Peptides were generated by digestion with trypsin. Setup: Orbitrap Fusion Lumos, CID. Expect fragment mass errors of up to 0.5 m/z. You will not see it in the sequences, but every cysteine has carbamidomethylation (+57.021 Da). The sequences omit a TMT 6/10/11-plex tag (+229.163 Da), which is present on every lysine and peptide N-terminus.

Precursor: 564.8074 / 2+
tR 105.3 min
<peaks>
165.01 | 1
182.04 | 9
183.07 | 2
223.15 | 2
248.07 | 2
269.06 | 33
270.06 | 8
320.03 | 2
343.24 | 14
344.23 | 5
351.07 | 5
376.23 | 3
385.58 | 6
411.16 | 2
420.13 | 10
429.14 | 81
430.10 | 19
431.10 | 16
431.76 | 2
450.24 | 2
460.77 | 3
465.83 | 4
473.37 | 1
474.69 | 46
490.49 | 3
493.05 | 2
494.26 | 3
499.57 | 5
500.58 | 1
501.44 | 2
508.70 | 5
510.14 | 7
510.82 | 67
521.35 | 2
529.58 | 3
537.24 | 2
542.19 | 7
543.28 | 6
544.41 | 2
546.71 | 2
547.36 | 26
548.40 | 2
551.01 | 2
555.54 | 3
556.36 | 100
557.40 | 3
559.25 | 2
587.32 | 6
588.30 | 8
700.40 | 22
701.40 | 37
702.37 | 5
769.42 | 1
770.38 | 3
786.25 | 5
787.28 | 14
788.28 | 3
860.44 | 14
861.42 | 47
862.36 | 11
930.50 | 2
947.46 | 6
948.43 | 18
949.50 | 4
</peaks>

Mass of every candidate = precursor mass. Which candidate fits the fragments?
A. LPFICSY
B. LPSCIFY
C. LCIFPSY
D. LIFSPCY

The peptide is LPFICSY (A). The b and y ion matches total 10 for A, 4 for B, 6 for C and 5 for D.

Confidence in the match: confident
What each peak is:
m/z 182.04: y1
m/z 269.06: y2
m/z 343.24: b1
m/z 429.14: y3
m/z 430.10: y3 isotope
m/z 542.19: y4
m/z 587.32: b3
m/z 700.40: b4
m/z 786.25: y6
m/z 860.44: b5
m/z 947.46: b6